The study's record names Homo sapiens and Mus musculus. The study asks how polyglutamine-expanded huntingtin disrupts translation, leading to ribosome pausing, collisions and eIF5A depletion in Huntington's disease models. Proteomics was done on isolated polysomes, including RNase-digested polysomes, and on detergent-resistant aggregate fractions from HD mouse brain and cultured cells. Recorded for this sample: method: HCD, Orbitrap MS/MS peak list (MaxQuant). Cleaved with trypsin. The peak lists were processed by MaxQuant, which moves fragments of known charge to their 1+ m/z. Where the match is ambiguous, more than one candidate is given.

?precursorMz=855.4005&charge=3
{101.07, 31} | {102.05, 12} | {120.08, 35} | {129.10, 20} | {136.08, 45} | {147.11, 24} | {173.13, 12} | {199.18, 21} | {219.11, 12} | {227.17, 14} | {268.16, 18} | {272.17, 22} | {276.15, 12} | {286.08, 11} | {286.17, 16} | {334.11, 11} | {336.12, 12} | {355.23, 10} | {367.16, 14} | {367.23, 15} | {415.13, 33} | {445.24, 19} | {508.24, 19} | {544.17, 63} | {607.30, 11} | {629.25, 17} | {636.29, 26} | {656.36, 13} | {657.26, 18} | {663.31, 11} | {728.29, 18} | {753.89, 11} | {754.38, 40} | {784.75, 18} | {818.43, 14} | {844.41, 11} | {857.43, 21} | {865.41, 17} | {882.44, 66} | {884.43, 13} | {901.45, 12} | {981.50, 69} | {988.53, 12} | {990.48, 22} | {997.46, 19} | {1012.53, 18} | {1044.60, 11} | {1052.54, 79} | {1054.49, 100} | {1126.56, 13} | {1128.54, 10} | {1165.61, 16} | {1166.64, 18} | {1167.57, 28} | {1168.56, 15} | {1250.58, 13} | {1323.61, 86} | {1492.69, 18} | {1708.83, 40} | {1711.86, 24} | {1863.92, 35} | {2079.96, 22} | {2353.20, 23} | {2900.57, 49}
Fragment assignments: {"Imm-Q": 101.07, "Imm-E": 102.05, "Imm-F": 120.08, "y1-H2O": 129.10, "Imm-Y": 136.08, "y1": 147.11, "a2": 199.18, "b2": 227.17, "y2": 276.15, "int. DAM[Oxidation]": 334.11, "int. GYD": 336.12, "b3": 355.23, "y5": 636.29, "y7-NH3": 865.41, "y7": 882.44, "b9-NH3": 884.43, "b9": 901.45, "y8": 997.46, "y9": 1054.49, "y10": 1167.57, "b12": 1250.58, "b14-H2O": 1492.69}
Plausible peptides:
  ILQSSSEVGYDAM[Oxidation]LGDFVNM[Oxidation]VEK: 0.99
Molecular formula: C110H174N26O40S2
Monoisotopic mass: 2563.1822 Da
Precursor mass error: -1.0 ppm
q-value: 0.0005
Species: Mus musculus
Observed mass: 2563.180 Da
Order not fixed by the main ion series: S4-G9, Y10-A12, F17-V18, N19-V21